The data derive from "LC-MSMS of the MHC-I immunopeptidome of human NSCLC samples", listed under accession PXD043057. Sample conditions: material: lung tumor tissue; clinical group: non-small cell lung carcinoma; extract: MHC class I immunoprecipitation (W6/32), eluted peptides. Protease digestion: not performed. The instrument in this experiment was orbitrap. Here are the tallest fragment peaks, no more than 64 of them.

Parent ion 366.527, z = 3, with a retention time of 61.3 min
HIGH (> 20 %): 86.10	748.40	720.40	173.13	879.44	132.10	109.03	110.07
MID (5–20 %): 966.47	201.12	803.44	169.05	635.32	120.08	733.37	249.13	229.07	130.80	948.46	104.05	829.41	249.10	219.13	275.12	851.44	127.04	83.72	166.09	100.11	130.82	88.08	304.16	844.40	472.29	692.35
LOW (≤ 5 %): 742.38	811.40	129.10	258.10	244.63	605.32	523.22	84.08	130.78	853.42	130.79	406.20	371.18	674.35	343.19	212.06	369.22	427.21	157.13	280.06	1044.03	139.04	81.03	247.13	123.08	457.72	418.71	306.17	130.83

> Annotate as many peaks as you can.
132.10 y1 +L | 219.13 y2 +S | 275.12 b2 +HH | 244.63 b4++ +GR | 635.32 b5 +F | 748.40 b6 +I | 879.44 b7 +M | 966.47 b8 +S | 201.12 y2-H2O | 948.46 b8-H2O | 247.13 a2 | 720.40 a6 | 851.44 a7 | 86.10 L/I immonium | 104.05 M immonium | 110.07 H immonium | 120.08 F immonium

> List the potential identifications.
1. HHGRFIMSL (confidence 99%)

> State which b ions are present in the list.
b2, b4, b5, b6, b7 and b8.

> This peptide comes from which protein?
Squalene monooxygenase (SQLE, Q14534), residues 225 to 233.

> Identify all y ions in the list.
y1 and y2.